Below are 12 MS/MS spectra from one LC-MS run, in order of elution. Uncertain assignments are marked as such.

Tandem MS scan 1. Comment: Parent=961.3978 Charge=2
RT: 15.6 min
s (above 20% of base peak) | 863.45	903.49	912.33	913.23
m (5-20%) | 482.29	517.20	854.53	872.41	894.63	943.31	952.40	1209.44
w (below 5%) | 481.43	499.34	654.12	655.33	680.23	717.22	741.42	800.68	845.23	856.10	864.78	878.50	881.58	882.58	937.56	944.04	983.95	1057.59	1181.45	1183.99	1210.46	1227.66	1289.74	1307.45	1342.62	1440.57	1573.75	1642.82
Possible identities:
1. (+229.16)-HDTSASTQS(+79.97)T(+79.97)PASSR (0.50)
2. (+229.16)-HDTSAS(+79.97)TQST(+79.97)PASSR (0.10)
3. (+229.16)-HDTSASTQST(+79.97)PAS(+79.97)SR (0.10)
4. (+229.16)-HDTSASTQST(+79.97)PASS(+79.97)R (0.10)
The peaks do not settle the modification site.
Fragment annotation for the first candidate: b2 at 482.29; y5-H2O at 499.34; y5 at 517.20; y6-H2O at 680.23; b5 at 741.42; precursor-H3PO4^2 at 912.33; precursor-H2O^2 at 952.40; b8 at 1057.59; b10-H3PO4 at 1307.45; y13-H3PO4 at 1342.62; b13-H2O at 1642.82

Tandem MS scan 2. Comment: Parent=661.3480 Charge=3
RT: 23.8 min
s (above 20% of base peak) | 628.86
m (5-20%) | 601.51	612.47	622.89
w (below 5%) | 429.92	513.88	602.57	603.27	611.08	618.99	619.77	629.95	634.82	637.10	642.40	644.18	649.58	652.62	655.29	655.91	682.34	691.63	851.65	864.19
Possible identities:
1. (+229.16)-SK(+229.16)S(+79.97)DNSSHPQK(+229.16) (0.45)
2. (+229.16)-S(+79.97)K(+229.16)SDNSSHPQK(+229.16) (0.35)
The peaks do not settle the modification site.
Fragment annotation for the first candidate: y7^2 at 513.88; y3 at 601.51; y3 iso1 at 602.57; b7^2 at 622.89; precursor-H3PO4^3 at 628.86; b8-H3PO4^2 at 642.40

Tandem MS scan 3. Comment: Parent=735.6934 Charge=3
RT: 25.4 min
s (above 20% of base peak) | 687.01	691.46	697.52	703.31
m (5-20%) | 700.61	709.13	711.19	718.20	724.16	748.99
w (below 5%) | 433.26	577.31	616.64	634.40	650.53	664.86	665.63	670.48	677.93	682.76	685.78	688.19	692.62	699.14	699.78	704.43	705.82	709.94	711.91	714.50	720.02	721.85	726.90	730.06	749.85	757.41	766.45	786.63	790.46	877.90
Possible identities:
1. (+229.16)-RTNSTGGSS(+79.97)GNSVGGGSGK(+229.16) (0.30)
2. (+229.16)-RTNSTGGS(+79.97)SGNSVGGGSGK(+229.16) (0.20)
3. (+229.16)-RTNST(+79.97)GGSSGNSVGGGSGK(+229.16) (0.15)
4. (+229.16)-RTNSTGGSSGNS(+79.97)VGGGSGK(+229.16) (0.10)
The peaks do not settle the modification site.
Fragment annotation for the first candidate: y2 at 433.26; y4 at 577.31; y5 at 634.40; y6 at 691.46; y6 iso1 at 692.62; precursor-H3PO4^3 at 703.31; y7 at 790.46

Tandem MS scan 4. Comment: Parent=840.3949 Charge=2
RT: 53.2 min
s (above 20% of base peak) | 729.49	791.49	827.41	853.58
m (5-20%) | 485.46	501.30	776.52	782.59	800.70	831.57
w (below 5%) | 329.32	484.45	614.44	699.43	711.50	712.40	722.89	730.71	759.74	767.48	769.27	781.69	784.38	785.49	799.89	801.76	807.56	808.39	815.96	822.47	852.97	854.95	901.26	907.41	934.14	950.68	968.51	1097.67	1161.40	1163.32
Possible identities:
1. (+229.16)-VSS(+79.97)EDPGPTPQTR (0.65)
2. (+229.16)-VS(+79.97)SEDPGPTPQTR (0.35)
The peaks do not settle the modification site.
Fragment annotation for the first candidate: b1 at 329.32; b3-H3PO4 at 485.46; y4 at 501.30; b4-H3PO4 at 614.44; b4 at 712.40; b5-H3PO4 at 729.49; precursor-H3PO4^2 at 791.49; b5 at 827.41; precursor-H2O^2 at 831.57; y8 at 853.58; y9 at 968.51; y10 at 1097.67

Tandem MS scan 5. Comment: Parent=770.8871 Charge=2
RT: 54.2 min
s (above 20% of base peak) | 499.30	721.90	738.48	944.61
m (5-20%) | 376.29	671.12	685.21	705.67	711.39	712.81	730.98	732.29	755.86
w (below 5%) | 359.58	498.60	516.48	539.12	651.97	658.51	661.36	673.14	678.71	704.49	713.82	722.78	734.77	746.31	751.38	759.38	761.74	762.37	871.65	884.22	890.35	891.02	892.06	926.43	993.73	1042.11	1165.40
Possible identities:
1. (+229.16)-EAS(+79.97)PPTSADK(+229.16) (0.85)
Fragment annotation: y1 at 376.29; b3-H3PO4 at 499.30; precursor-H3PO4^2 at 721.90; y5-H2O at 732.29; y7-H2O at 926.43; y7 at 944.61

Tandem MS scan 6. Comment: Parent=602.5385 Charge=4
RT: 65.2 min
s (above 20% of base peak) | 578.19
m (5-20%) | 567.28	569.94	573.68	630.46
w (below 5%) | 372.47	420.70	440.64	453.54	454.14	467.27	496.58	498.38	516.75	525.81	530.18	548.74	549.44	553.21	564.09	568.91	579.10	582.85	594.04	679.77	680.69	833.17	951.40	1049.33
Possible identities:
1. (+229.16)-GYTS(+79.97)DSEVYTDHGRPGK(+229.16) (0.45)
2. (+229.16)-GYT(+79.97)SDSEVYTDHGRPGK(+229.16) (0.30)
3. (+229.16)-GYTSDS(+79.97)EVYTDHGRPGK(+229.16) (0.20)
The peaks do not settle the modification site.
Fragment annotation for the first candidate: y9^3 at 420.70; y3 at 530.18; y8^2 at 548.74; precursor-H3PO4^4 at 578.19; b14-H3PO4^3 at 594.04; y9^2 at 630.46; y10^2 at 679.77

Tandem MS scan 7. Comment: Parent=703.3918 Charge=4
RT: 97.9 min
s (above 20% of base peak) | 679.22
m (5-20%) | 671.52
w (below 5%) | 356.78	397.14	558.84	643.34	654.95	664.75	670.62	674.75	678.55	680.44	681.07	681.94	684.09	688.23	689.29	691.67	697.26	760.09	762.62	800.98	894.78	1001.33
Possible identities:
1. (+229.16)-K(+229.16)VAAGHELQPLAIVDQRPSS(+79.97)R (0.45)
2. (+229.16)-K(+229.16)VAAGHELQPLAIVDQRPS(+79.97)SR (0.45)
The peaks do not settle the modification site.
Fragment annotation for the first candidate: y6-H3PO4^2 at 356.78; precursor-H3PO4^4 at 679.22; b15^2 at 1001.33

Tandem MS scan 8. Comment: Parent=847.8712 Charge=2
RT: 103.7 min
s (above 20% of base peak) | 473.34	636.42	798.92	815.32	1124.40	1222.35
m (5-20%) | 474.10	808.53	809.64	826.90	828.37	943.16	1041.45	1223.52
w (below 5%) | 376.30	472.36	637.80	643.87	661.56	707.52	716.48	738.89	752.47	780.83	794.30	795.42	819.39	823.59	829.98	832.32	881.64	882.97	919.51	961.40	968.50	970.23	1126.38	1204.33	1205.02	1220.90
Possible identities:
1. (+42.01)-S(+79.97)DLDSSSSSAYPK(+229.16) (0.99)
Fragment annotation: y1 at 376.30; y2 at 473.34; y3 at 636.42; y4 at 707.52; y5 at 794.30; precursor-H3PO4^2 at 798.92; b10-H3PO4 at 961.40; y7 at 968.50; b9-H2O at 970.23; b10-H2O at 1041.45; b11-H3PO4 at 1124.40; b11-H2O at 1204.33; b11 at 1222.35; b11 iso1 at 1223.52

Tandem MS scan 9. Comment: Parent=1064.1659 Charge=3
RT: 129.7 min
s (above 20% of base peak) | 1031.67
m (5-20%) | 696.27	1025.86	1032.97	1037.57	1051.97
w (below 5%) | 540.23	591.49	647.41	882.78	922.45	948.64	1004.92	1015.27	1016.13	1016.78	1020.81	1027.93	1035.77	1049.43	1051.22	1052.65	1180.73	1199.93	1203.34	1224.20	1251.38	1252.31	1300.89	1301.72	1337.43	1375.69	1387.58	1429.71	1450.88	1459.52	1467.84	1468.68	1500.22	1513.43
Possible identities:
1. (+229.16)-LFTPTNS(+79.97)QVEEEDK(+229.16)EEEENATGR (0.45)
2. (+229.16)-LFTPT(+79.97)NSQVEEEDK(+229.16)EEEENATGR (0.45)
3. (+229.16)-LFT(+79.97)PTNSQVEEEDK(+229.16)EEEENATGR (0.05)
The peaks do not settle the modification site.
Fragment annotation for the first candidate: y6 at 647.41; y10^2 at 696.27; y13^2 at 882.78; precursor-H3PO4^3 at 1031.67; y16-H2O^2 at 1051.97; y19-H3PO4^2 at 1203.34; y20^2 at 1300.89; b18^2 at 1337.43; y22-H3PO4^2 at 1375.69

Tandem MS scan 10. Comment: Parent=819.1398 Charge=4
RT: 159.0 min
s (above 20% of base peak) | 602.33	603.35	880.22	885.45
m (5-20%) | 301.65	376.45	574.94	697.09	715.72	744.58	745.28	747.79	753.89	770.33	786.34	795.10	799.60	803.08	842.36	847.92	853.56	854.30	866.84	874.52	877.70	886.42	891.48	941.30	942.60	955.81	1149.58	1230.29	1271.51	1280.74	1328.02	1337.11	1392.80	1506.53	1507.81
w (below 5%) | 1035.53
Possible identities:
1. (+229.16)-QSSMDS(+79.97)EGNFNPQPVDTSNITIPEK(+229.16) (0.20)
2. (+229.16)-QSS(+79.97)MDSEGNFNPQPVDTSNITIPEK(+229.16) (0.20)
3. (+229.16)-QS(+79.97)SMDSEGNFNPQPVDTSNITIPEK(+229.16) (0.15)
The peaks do not settle the modification site.
Fragment annotation for the first candidate: y3^2 at 301.65; y1 at 376.45; y3 at 602.33; y3 iso1 at 603.35; b10^2 at 697.09; y5-NH3 at 799.60; b11 at 1506.53

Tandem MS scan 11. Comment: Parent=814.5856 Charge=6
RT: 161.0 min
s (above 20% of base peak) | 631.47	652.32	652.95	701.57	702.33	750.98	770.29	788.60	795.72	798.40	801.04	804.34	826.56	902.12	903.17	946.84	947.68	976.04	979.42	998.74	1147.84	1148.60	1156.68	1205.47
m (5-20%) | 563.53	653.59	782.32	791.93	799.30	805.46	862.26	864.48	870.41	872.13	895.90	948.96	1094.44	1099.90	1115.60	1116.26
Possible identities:
1. (+229.16)-GSYM(+15.99)EVEDNRS(+79.97)QVETEDLILK(+229.16)PGVVHVIDIDRGEEK(+229.16) (0.30)
2. (+229.16)-GS(+79.97)YM(+15.99)EVEDNRSQVETEDLILK(+229.16)PGVVHVIDIDRGEEK(+229.16) (0.30)
3. (+229.16)-GSYM(+15.99)EVEDNRSQVET(+79.97)EDLILK(+229.16)PGVVHVIDIDRGEEK(+229.16) (0.20)
4. (+229.16)-GSY(+79.97)M(+15.99)EVEDNRSQVETEDLILK(+229.16)PGVVHVIDIDRGEEK(+229.16) (0.05)
The peaks do not settle the modification site.
Fragment annotation for the first candidate: y9^2 at 652.32; precursor-H3PO4^6 at 798.40; y20^3 at 902.12; y15^2 at 946.84; b8 at 1156.68

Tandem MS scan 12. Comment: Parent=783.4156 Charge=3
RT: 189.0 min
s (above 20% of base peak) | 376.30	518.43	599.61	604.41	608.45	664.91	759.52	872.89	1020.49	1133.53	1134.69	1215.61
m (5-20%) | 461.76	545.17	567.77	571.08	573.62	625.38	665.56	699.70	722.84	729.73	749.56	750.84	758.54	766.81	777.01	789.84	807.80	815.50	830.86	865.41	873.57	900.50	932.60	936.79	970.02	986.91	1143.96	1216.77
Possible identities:
1. (+229.16)-GPAST(+79.97)PAELPWTNIDLK(+229.16) (0.55)
2. (+229.16)-GPAS(+79.97)TPAELPWTNIDLK(+229.16) (0.35)
The peaks do not settle the modification site.
Fragment annotation for the first candidate: y1 at 376.30; b8-H3PO4^2 at 461.76; b9-H3PO4^2 at 518.43; b9^2 at 567.77; y3 at 604.41; y8^2 at 608.45; b5-H3PO4 at 625.38; y9^2 at 664.91; y10^2 at 729.73; b12^2 at 759.52; b14^2 at 872.89; y6 at 932.60; b16^2 at 986.91; b8 at 1020.49; b9 at 1133.53; b9 iso1 at 1134.69; y8 at 1215.61; y8 iso1 at 1216.77

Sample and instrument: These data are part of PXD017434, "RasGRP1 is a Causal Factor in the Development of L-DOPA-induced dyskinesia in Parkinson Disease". Taxon: Mus musculus. The sample: material: striatum; treatment: L-DOPA; extract: phosphopeptide enrichment (Fe-NTA). The digest was prepared with trypsin. Run on Orbitrap Fusion, fragmented with CID. Fragment m/z values are accurate only to about 0.5.